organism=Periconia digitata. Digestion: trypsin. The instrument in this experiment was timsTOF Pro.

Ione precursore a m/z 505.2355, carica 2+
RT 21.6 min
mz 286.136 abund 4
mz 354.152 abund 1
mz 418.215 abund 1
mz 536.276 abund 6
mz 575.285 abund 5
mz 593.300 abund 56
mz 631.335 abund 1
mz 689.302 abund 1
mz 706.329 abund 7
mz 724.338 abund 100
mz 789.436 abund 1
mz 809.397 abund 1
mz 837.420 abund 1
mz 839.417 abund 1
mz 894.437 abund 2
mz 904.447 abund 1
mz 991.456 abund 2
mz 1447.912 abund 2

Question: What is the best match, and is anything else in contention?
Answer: DGIMGTYPR (confident)

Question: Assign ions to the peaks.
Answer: 286.136 is b3+, 536.276 is y4+, 575.285 is y5-H2O+, 593.300 is y5+, 706.329 is y6-H2O+, 724.338 is y6+, 837.420 is y7+, 894.437 is y8+

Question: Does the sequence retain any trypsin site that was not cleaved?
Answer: Missed sites: 0.

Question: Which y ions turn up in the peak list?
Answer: y4, y5, y6, y7 and y8.